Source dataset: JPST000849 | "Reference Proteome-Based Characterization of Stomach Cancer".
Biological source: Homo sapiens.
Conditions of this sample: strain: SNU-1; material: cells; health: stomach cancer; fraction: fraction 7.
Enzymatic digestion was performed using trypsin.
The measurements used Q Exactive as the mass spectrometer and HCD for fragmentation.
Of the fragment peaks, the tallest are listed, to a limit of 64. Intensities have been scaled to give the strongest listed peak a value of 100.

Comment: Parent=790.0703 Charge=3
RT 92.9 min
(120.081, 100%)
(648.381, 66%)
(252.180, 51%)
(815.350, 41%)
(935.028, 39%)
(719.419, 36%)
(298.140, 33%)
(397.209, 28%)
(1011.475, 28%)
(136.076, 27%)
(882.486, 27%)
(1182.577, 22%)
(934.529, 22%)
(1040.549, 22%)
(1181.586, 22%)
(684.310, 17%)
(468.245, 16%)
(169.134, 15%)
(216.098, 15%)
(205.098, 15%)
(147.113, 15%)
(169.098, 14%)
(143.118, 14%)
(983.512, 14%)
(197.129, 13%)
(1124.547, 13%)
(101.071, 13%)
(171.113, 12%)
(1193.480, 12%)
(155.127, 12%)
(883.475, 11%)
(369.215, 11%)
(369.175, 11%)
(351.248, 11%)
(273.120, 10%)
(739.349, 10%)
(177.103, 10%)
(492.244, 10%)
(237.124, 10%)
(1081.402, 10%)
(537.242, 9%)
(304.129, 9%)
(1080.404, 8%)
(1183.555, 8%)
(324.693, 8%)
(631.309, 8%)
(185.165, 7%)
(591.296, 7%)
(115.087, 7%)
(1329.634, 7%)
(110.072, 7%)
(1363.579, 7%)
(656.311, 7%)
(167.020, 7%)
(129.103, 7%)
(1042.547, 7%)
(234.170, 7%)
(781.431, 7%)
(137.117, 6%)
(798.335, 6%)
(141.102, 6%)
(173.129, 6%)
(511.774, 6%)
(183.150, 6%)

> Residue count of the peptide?
A total of 22 residues.

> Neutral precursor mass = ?
2367.189 Da = 3 × (m/z − 1.00728).

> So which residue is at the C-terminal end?
The residue is lysine (K).

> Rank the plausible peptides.
  LNDGHFMPVLGFGTYAPAEVPK[Label:13C(6)15N(2)], probability 99%

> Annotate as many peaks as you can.
imm H 110.072
imm F 120.081
imm Y 136.076
y1-18 137.117
int AP-28 141.102
int LG-28 143.118
y1 155.127
int AP 169.098
int PV-28 169.134
int LG 171.113
int GF-28 177.103
int PV 197.129
int GF 205.098
y2-18 234.170
y2 252.180
int PAE 298.140
y6^2 324.693
y3 351.248
int APAE 369.175
int PAEV 397.209
y10-18^2 511.774
b5 537.242
b11^2 591.296
y6 648.381
b12-17^2 656.311
b6 684.310
y7 719.419
b7 815.350
y8 882.486
b9 1011.475
y10 1040.549
b10 1124.547
b11 1181.586